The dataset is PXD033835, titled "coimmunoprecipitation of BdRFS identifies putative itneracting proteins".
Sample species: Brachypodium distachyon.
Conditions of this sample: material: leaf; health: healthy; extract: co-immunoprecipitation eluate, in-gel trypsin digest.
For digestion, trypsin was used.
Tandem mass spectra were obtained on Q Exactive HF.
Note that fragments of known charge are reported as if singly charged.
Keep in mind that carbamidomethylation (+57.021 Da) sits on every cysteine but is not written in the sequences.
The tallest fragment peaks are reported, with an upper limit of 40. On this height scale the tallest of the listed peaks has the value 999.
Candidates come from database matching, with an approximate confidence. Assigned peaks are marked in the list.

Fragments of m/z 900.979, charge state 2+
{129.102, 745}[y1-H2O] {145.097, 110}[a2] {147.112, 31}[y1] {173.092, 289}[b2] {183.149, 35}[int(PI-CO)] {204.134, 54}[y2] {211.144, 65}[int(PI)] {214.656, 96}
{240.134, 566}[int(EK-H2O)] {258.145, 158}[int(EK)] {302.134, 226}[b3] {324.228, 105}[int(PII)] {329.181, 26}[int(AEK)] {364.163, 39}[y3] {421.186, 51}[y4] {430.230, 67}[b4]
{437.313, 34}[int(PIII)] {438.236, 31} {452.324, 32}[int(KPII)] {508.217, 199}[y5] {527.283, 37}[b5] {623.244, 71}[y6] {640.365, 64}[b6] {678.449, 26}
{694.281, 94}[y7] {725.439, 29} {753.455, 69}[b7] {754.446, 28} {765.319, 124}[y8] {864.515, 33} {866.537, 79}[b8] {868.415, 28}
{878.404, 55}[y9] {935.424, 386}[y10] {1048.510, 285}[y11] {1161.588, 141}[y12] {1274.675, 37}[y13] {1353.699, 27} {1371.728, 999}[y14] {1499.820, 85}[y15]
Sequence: TAEKPIIIGLAADSGCGK
How sure: almost certain, 99%
Mods: only the fixed ones
Elemental formula: C77H133N21O26S
Matched intensity: 95%
Cleavages seen: 16 of 17
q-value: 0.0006
Species: Brachypodium distachyon
Observed mass: 1799.943 Da
Specificity: one end was not made by the enzyme
Stretches of unproven order: T1-A2